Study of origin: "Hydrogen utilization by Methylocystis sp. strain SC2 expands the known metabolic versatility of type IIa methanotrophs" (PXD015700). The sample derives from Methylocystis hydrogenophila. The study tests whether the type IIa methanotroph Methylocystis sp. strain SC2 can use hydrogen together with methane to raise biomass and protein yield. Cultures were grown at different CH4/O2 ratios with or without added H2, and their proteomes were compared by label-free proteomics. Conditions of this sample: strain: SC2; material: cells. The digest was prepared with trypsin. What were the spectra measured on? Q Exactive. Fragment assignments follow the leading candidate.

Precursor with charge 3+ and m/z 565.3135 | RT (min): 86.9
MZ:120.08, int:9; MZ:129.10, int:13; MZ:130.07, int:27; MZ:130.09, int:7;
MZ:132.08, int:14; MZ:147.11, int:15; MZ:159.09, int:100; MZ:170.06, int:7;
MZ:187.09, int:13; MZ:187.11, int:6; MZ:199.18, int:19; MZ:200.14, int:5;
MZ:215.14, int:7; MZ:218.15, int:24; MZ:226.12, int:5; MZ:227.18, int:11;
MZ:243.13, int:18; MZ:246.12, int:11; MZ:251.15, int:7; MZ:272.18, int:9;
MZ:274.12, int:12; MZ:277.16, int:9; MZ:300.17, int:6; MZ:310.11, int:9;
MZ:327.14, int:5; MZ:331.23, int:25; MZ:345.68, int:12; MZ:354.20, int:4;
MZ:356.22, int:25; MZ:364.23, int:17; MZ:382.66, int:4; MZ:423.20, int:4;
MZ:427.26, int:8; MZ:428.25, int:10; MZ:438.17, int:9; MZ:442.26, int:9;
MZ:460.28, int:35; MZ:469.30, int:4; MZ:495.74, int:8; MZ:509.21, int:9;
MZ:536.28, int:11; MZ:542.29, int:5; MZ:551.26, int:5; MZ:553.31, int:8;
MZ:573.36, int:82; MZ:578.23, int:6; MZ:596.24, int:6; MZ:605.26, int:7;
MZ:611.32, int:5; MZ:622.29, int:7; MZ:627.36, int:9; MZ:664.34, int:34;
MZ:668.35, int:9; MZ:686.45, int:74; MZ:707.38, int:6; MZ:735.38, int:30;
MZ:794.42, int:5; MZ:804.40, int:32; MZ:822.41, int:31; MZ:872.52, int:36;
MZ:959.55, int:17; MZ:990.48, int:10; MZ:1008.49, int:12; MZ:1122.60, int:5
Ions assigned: {"y1 +K": 147.11, "y2 +A": 218.15, "y3 +I": 331.23, "y4 +E": 460.28, "y5 +I": 573.36, "y6 +L": 686.45, "y7 +W": 872.52, "y8 +S": 959.55, "b2 +LI": 227.18, "b3 +H": 364.23, "b5 +GD": 536.28, "b6 +Q": 664.34, "b7 +A": 735.38, "b8 +S": 822.41, "b9 +W": 1008.49, "y1-H2O": 129.10, "y1-NH3": 130.09, "y2-H2O": 200.14, "y4-H2O": 442.26, "y7-NH3²⁺": 428.25, "b8-H2O": 804.40, "b9-H2O": 990.48, "b9-H2O²⁺": 495.74, "a2": 199.18, "a7": 707.38, "a8": 794.42, "internal IE-CO": 215.14, "internal IE": 243.13, "internal SW-CO": 246.12, "internal IH": 251.15, "internal WL-CO": 272.18, "internal SW": 274.12, "internal WL": 300.17, "internal HGD": 310.11, "internal LIE": 356.22, "internal IHGD": 423.20, "internal IEIA": 427.26, "internal HGDQ": 438.17, "internal LIEI": 469.30, "imm. W": 159.09}
Ranked matches: {"LIHGDQASWLIEIAK": "50%", "LIHGDQASWLIELAK": "50%"}
Neutral mass: 1692.919 Da